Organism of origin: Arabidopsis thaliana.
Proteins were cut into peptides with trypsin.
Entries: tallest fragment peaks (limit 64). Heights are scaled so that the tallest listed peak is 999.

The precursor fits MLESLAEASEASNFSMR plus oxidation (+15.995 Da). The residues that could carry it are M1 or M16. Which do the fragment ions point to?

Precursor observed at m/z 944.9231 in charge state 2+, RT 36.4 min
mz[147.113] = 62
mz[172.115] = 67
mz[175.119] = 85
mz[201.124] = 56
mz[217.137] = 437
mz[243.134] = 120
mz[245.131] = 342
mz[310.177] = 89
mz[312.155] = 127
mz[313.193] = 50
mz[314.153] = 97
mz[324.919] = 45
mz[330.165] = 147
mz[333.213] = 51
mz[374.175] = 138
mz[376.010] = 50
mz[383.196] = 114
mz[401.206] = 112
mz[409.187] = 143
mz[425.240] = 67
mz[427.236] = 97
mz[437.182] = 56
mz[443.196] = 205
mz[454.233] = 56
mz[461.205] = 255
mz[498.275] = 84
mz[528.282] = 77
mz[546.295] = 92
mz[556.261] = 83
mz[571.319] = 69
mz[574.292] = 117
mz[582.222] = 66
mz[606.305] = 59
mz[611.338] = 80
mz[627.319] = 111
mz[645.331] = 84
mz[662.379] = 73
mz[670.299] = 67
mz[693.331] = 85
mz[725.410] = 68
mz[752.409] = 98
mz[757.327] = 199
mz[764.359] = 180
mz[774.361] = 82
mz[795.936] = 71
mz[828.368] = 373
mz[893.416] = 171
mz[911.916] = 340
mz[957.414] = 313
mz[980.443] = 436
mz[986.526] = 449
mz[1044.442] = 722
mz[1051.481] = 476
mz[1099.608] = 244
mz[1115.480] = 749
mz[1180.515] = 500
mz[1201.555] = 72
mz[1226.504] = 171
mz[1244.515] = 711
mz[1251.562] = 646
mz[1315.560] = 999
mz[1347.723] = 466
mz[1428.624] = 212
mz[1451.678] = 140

The modification is assigned to M16: MLESLAEASEASNFSM(ox)R. M16 fits y9 at 1044.442, y10 at 1115.480 and y12 at 1315.560; the alternative, M1, fails to.

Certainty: 99%
Annotated peaks: y1 at 175.119, int. SL at 201.124, a2 at 217.137, int. LE at 243.134, b2 at 245.131, int. LES-H2O at 312.155, int. LES at 330.165, b3 at 374.175, int. ESLA at 401.206, y3 at 409.187, b4-H2O at 443.196, b4 at 461.205, a5 at 546.295, y4 at 556.261, b5 at 574.292, y5-CH4SO at 606.305, b6-H2O at 627.319, b6 at 645.331, y5 at 670.299, y6-CH4SO at 693.331, y6 at 757.327, b7 at 774.361, y7 at 828.368, y8-CH4SO at 893.416, y8 at 957.414, y9-CH4SO at 980.443, y9 at 1044.442, y10-CH4SO at 1051.481, y10 at 1115.480, b12-H2O at 1201.555, y11-H2O at 1226.504, y11 at 1244.515, y12-CH4SO at 1251.562, y12 at 1315.560, y14-CH4SO at 1451.678